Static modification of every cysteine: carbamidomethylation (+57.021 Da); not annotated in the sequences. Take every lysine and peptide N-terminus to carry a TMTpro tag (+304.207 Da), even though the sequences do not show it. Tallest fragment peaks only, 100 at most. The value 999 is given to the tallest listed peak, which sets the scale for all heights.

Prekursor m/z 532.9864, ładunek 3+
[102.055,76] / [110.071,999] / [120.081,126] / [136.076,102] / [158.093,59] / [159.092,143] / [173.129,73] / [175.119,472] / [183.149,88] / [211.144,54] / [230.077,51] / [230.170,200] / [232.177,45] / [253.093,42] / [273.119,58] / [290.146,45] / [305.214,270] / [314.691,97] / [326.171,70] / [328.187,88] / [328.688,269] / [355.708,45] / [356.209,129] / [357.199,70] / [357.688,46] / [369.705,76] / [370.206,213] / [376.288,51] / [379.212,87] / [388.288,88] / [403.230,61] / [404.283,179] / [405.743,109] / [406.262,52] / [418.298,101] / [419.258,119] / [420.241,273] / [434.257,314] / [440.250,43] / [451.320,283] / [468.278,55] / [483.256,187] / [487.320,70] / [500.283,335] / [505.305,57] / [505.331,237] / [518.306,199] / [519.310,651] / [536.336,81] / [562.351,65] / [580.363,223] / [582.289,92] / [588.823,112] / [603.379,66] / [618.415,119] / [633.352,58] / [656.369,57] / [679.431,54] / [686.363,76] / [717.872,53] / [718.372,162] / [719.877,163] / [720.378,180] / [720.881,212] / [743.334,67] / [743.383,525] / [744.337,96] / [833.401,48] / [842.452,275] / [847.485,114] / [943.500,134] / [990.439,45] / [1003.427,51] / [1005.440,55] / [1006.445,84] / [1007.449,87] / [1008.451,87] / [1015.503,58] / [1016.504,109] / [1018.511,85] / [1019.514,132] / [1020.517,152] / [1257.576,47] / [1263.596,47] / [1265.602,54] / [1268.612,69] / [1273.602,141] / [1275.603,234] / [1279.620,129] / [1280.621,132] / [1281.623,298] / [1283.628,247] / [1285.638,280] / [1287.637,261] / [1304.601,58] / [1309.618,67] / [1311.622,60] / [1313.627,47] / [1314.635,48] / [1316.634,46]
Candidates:
#1 VTLNDAVEK (strong, 90%)
Mods: only the fixed ones | Mass error: -0.4 ppm | Residues whose order the peaks leave open: N4-D5
Assigned peaks: [(102.055, "imm E"), (305.214, "whole tag"), (376.288, "a1"), (404.283, "b1"), (451.320, "y1"), (487.320, "b2-18"), (505.331, "b2"), (562.351, "y2-18"), (580.363, "y2"), (588.823, "y8-17^2"), (618.415, "b3"), (679.431, "y3"), (847.485, "b5")]

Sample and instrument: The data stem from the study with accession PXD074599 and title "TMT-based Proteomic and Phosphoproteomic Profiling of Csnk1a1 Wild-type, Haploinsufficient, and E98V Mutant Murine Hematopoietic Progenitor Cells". Species: Mus musculus. The study profiles the proteome and phosphoproteome of murine hematopoietic progenitor cells carrying different Csnk1a1 genotypes: wild type, heterozygous floxed, Cre-excised haploinsufficient (modelling del(5q) MDS) and the E98V point mutant. All genotypes were multiplexed with TMTpro 16-plex labelling, and the pooled peptides were high-pH fractionated, with phosphopeptides enriched for the phosphoproteome. The sample: material: hematopoietic progenitor cells; extract: total proteome; mixed genotypes: Csnk1a1 wild type, heterozygous floxed, haploinsufficient, E98V mutant; fraction: 28. The protein sample was treated with trypsin for digestion. The peptide ions were fragmented by HCD; the mass spectrometer was Orbitrap Exploris 480.